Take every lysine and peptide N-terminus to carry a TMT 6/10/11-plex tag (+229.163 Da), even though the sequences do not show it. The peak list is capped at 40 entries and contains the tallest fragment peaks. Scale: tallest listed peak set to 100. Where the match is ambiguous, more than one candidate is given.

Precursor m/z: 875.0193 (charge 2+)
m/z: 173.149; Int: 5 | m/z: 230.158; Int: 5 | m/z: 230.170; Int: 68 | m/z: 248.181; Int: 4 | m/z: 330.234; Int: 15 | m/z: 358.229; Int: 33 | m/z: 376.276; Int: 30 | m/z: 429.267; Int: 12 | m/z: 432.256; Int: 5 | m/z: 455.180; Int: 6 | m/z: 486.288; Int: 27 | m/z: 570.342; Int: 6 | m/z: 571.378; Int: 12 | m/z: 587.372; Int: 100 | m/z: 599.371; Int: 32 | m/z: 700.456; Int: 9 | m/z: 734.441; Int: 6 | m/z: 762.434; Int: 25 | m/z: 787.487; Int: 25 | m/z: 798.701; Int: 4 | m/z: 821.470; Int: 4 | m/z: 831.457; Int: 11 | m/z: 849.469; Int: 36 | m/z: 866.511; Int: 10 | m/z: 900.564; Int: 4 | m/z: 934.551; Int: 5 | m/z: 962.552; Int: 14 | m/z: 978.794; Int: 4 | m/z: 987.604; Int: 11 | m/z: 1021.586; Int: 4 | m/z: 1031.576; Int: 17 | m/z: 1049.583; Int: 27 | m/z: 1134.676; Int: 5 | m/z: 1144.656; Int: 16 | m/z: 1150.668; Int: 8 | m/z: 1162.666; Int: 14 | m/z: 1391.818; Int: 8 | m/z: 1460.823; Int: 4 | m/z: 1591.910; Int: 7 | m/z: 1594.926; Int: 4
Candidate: QAGLYSISLPNK [0.99]
Modified residues: only the fixed ones
Elemental formula: C74[13C]8H135N17[15N]2O22
Share of listed intensity explained: 92%
Measured neutral mass: 1748.024 Da
Assignments: {"tag ion": 230.170, "a_1": 330.234, "b_1": 358.229, "y_1": 376.276, "b_2": 429.267, "b_3": 486.288, "y_3-NH3": 570.342, "a_4": 571.378, "y_3": 587.372, "b_4": 599.371, "y_4": 700.456, "a_5": 734.441, "b_5": 762.434, "y_5": 787.487, "a_6": 821.470, "b_6-H2O": 831.457, "b_6": 849.469, "prec-NH3++": 866.511, "y_6": 900.564, "a_7": 934.551, "b_7": 962.552, "y_7": 987.604, "a_8": 1021.586, "b_8-H2O": 1031.576, "b_8": 1049.583, "a_9": 1134.676, "b_9-H2O": 1144.656, "y_8": 1150.668, "b_9": 1162.666, "y_11": 1391.818}

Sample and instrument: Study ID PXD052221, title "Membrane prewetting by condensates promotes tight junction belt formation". organism=Canis lupus familiaris. Recorded for this sample: strain: MDCK-II. Enzymatic digestion was performed using trypsin. For these measurements the instrument was Orbitrap Fusion Lumos.